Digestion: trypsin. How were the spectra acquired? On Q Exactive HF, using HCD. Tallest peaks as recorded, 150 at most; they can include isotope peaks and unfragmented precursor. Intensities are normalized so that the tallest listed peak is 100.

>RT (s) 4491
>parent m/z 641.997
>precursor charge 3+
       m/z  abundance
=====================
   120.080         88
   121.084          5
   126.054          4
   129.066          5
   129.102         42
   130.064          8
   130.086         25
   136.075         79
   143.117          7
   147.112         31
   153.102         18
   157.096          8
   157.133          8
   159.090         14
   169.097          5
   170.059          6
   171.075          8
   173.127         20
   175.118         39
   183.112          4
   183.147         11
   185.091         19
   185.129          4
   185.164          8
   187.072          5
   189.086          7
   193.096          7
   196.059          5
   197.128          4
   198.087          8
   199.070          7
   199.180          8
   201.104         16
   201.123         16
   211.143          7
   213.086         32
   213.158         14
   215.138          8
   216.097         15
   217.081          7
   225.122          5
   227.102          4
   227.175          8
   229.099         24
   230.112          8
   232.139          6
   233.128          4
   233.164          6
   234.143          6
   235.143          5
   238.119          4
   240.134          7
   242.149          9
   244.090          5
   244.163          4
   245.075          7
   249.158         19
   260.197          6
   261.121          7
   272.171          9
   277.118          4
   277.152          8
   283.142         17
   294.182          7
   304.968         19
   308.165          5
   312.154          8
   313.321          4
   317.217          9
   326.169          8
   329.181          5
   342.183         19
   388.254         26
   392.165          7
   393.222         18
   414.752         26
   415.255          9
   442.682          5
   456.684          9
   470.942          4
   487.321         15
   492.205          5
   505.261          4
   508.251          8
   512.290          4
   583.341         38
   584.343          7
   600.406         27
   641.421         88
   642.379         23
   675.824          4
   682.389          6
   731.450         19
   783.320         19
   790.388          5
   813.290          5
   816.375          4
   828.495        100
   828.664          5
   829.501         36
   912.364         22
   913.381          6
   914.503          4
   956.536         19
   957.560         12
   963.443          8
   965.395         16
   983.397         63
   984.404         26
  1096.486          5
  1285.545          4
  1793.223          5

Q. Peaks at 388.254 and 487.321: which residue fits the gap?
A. The observed gap, 99.067, agrees with the residue mass of valine (V), 99.068.

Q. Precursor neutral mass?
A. In daltons, 1922.969, from (m/z − 1.00728) × 3.

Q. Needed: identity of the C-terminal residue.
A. K = lysine.

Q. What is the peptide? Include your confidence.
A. {"LGHGSSEDEAIPMLVAGLK": "99%"}

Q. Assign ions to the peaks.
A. 147.11 y1; 260.20 y2; 317.22 y3; 388.25 y4; 487.32 y5; 244.16 y5^2; 600.41 y6; 731.45 y7; 828.50 y8; 414.75 y8^2; 308.17 b3; 783.32 b8; 392.17 b8^2; 912.36 b9; 456.68 b9^2; 983.40 b10; 492.21 b10^2; 1096.49 b11; 129.10 y1-H2O; 130.09 y1-NH3; 153.10 b2-H2O; 261.12 b6-H2O^2; 965.40 b10-H2O; 143.12 a2; 242.15 internal AGL; 342.18 internal IPM; 512.29 internal PMLVA; 415.26 y8^2 iso1; 829.50 y8 iso1; 984.40 b10 iso1

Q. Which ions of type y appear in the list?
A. y1, y2, y3, y4, y5, y6, y7 and y8.

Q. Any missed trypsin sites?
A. No missed cleavages.